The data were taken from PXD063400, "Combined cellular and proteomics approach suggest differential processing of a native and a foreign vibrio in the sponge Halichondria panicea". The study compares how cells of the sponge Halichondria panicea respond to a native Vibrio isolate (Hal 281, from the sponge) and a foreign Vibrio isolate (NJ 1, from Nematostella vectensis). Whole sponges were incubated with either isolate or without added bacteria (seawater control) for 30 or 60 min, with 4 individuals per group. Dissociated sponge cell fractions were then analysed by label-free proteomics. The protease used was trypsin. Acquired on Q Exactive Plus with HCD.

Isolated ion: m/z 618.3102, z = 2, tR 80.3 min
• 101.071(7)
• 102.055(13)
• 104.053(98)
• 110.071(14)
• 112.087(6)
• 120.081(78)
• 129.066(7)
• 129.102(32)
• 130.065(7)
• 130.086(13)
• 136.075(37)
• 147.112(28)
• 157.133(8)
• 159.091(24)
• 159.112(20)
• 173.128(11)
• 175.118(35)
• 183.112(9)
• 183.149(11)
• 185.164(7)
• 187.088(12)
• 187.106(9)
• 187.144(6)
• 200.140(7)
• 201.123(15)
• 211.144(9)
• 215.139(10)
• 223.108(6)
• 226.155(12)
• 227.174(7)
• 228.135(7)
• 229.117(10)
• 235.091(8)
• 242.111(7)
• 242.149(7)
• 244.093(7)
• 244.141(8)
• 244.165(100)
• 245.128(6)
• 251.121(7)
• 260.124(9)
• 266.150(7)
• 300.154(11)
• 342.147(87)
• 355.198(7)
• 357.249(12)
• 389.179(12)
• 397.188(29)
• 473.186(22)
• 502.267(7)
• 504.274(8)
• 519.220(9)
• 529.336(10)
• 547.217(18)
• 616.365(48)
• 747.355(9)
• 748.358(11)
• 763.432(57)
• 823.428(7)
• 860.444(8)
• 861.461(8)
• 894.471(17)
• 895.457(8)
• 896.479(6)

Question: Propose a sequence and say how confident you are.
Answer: (pyro)-QVMMFSATLPK (0.99)

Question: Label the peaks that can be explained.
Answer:
- Imm-Q, 101.071
- Imm-M, 104.053
- Imm-F, 120.081
- y1-H2O, 129.102
- y1-NH3, 130.086
- y1, 147.112
- a2, 183.112
- internal-LP-CO, 183.149
- internal-TL-CO, 187.144
- internal-LP, 211.144
- internal-TL, 215.139
- y2-H2O, 226.155
- internal-SAT-H2O, 242.111
- y2, 244.165
- internal-SAT, 260.124
- b3, 342.147
- y3, 357.249
- b4, 473.186
- y5, 529.336
- y6, 616.365
- y7, 763.432
- y8, 894.471

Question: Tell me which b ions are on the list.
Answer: b3 and b4.

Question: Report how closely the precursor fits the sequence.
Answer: The error is -2.6 ppm, given a calculated m/z of 618.3118.

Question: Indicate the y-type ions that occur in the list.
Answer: y1, y2, y3, y5, y6, y7 and y8.

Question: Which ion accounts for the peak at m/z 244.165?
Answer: m/z 244.165 represents y2, namely the last 2 residues (PK), charge 1+.